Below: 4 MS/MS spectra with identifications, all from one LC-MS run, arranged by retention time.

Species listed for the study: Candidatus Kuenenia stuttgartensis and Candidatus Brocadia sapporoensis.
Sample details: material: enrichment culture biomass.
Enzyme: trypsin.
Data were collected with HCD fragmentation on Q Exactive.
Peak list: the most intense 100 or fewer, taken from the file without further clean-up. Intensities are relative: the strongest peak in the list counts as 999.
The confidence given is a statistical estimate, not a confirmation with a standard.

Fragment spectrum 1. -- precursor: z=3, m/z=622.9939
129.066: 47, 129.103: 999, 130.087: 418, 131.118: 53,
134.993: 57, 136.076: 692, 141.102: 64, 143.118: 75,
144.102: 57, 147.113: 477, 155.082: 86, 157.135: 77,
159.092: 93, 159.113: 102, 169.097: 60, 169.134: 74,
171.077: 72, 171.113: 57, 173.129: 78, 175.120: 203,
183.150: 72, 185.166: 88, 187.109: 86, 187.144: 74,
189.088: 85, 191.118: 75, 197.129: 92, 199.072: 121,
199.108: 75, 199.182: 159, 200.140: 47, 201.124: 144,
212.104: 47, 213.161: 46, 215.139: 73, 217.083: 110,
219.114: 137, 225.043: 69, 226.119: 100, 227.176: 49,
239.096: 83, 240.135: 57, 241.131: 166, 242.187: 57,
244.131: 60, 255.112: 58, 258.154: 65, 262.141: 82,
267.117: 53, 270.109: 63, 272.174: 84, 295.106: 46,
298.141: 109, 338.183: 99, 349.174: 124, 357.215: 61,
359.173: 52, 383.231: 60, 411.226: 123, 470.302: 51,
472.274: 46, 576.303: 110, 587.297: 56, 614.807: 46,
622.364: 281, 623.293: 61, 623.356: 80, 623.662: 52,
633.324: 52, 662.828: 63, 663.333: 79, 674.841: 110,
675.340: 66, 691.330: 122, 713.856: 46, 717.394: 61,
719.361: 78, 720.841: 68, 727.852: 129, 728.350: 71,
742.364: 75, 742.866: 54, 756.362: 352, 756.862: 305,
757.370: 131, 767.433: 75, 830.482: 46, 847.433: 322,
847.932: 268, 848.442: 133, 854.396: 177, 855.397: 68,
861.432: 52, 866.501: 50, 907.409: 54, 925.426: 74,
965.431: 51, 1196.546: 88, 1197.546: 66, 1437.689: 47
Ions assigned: 147.113 y1+ | 262.141 y2+ | 349.174 y3+ | 576.303 y5+ | 691.330 y6+ | 854.396 y7+ | 1196.546 y10+ | 662.828 y11++ | 719.361 y12++ | 217.083 b2+ | 129.103 y1-H2O+ | 130.087 y1-NH3+ | 244.131 y2-H2O+ | 965.431 y8-NH3+ | 199.072 b2-H2O+ | 298.141 b3-H2O+ | 411.226 b4-H2O+ | 767.433 b7-H2O+ | 866.501 b8-H2O+ | 189.088 a2+ | 357.215 int. IKD | 470.302 int. LIKD | 136.076 imm(Y) | 663.333 y11++ isotope | 855.397 y7+ isotope | 1197.546 y10+ isotope
Ranking:
- ESVLIKDVQYDNLSDK with an M+1 precursor | high, 99%
Theoretical neutral mass: 1864.9418 Da | Protein's organism: Kuenenia stuttgartiensis

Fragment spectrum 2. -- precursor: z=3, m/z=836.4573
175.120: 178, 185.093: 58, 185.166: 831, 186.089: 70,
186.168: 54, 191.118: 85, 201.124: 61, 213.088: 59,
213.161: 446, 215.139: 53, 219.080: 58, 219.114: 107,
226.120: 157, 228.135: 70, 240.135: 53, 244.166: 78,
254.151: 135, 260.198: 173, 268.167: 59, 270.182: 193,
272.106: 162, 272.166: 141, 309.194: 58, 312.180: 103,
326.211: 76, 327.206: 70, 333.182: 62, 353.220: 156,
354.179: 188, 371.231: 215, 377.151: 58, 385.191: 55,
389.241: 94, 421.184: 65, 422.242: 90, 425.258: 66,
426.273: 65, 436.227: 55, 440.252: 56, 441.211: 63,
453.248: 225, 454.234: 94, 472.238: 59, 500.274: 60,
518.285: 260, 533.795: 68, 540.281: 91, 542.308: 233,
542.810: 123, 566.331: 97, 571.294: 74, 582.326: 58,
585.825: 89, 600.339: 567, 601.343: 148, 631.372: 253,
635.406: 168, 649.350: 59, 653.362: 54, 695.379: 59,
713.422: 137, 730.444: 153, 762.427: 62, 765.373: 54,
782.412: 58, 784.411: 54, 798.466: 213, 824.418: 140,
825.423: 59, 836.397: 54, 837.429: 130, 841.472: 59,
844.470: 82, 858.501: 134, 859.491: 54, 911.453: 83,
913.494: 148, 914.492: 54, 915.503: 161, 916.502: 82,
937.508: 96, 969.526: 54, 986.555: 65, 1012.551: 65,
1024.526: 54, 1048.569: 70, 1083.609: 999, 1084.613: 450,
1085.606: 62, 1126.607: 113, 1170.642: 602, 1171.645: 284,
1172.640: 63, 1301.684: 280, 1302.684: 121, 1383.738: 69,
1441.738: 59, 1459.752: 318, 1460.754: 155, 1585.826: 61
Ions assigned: 260.198 y2+ | 389.241 y3+ | 518.285 y4+ | 631.372 y5+ | 730.444 y6+ | 858.501 y7+ | 986.555 y8+ | 1083.609 y9+ | 542.308 y9++ | 1170.642 y10+ | 585.825 y10++ | 1301.684 y11+ | 1459.752 y13+ | 937.508 b18++ | 371.231 y3-H2O+ | 500.274 y4-H2O+ | 841.472 y7-NH3+ | 969.526 y8-NH3+ | 533.795 y9-NH3++ | 1441.738 y13-H2O+ | 915.503 b9-NH3+ | 270.182 int. VLG | 354.179 int. PQQ | 377.151 int. GTMS | 441.211 int. SPQQ | 453.248 int. PQQV | 566.331 int. PQQVI | 695.379 int. PQQVIE | 542.810 y9++ isotope | 916.502 b9-NH3+ isotope | 1084.613 y9+ isotope | 1171.645 y10+ isotope | 1172.640 y10+ 2nd isotope | 1302.684 y11+ isotope | 1460.754 y13+ isotope
Ranking:
- GGYEAVKKVLGTMSPQQVIEEIK with an M+3 precursor | high, 99%
Theoretical neutral mass: 2503.3356 Da | Protein's organism: Kuenenia stuttgartiensis

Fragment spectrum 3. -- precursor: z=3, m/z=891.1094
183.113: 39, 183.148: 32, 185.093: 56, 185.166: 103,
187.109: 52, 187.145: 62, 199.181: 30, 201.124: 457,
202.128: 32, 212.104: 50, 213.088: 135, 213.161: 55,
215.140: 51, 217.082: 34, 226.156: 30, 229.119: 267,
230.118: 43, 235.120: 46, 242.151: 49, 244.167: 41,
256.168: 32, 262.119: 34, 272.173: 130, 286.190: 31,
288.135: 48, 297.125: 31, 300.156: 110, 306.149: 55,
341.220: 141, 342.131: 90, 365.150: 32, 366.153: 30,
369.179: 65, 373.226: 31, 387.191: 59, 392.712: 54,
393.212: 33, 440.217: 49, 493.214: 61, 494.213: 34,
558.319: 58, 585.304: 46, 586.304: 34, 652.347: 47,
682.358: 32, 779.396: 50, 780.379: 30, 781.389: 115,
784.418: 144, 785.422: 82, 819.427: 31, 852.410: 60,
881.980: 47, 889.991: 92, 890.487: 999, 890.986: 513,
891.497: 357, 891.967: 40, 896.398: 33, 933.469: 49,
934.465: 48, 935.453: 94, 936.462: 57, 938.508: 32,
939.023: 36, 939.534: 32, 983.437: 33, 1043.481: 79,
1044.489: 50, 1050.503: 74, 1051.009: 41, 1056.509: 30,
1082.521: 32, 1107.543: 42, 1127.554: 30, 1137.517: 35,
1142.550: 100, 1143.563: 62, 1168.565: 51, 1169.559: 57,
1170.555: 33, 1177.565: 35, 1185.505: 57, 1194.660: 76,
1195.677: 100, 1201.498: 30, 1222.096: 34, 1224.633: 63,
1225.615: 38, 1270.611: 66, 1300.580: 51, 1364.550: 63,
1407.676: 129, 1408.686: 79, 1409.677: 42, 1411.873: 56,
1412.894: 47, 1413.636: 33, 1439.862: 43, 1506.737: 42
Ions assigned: 652.347 y5+ | 781.389 y6+ | 1043.481 y8+ | 1142.550 y9+ | 1270.611 y10+ | 1407.676 y11+ | 1506.737 y12+ | 1050.503 y17++ | 229.119 b2+ | 300.156 b3+ | 387.191 b4+ | 1177.565 y20-NH3++ | 369.179 b4-H2O+ | 440.217 b5-H2O+ | 201.124 a2+ | 366.153 int. NNH | 202.128 a2+ isotope | 1044.489 y8+ isotope | 1051.009 y17++ isotope | 1408.686 y11+ isotope | 1409.677 y11+ 2nd isotope
Ranking:
- DLASAIDLNNHVHQVFDESQVYR with an M+1 precursor | high, 99%
Theoretical neutral mass: 2669.2834 Da | Protein's organism: Kuenenia stuttgartiensis

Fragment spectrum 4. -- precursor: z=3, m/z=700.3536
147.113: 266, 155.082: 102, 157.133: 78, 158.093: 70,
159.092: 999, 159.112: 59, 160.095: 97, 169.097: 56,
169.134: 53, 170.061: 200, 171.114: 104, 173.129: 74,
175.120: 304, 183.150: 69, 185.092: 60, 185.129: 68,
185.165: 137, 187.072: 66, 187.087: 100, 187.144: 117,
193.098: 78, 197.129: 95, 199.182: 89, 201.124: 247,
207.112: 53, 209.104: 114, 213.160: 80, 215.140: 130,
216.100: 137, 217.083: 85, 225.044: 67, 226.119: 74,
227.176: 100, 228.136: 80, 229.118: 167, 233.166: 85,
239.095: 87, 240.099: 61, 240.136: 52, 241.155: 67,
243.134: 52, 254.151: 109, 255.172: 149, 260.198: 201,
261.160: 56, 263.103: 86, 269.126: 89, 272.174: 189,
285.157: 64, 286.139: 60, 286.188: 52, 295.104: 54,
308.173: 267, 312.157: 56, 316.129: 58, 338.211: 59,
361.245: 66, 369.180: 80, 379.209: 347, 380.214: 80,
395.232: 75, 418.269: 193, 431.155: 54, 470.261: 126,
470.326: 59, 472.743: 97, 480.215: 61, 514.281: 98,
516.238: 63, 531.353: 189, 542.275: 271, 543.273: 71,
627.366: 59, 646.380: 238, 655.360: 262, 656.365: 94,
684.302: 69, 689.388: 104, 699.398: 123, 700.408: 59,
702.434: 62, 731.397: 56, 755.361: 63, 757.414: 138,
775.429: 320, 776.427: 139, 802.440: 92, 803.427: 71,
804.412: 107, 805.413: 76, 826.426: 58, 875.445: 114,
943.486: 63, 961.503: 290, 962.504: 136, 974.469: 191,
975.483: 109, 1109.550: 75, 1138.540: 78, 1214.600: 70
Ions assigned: 147.113 y1+ | 260.198 y2+ | 361.245 y3+ | 418.269 y4+ | 531.353 y5+ | 646.380 y6+ | 775.429 y7+ | 961.503 y8+ | 171.114 b2+ | 308.173 b3+ | 379.209 b4+ | 542.275 b5+ | 655.360 b6+ | 974.469 b9+ | 201.124 y4-NH3++ | 757.414 y7-H2O+ | 943.486 y8-H2O+ | 472.743 y8-NH3++ | 514.281 a5+ | 627.366 a6+ | 187.144 int. TI-CO | 197.129 int. TI-H2O | 209.104 int. HA | 215.140 int. TI | 229.118 int. DI | 233.166 int. LF-CO | 261.160 int. LF | 263.103 int. FD | 286.139 int. DIG | 316.129 int. WE | 431.155 int. WED | 159.092 imm(W) | 160.095 imm(W) isotope | 380.214 b4+ isotope | 543.273 b5+ isotope | 656.365 b6+ isotope | 776.427 y7+ isotope | 962.504 y8+ isotope
Ranking:
- AVHAYLFDGYWEDIGTIK with an M+1 precursor | high, 99%
Theoretical neutral mass: 2097.0207 Da | Protein's organism: Kuenenia stuttgartiensis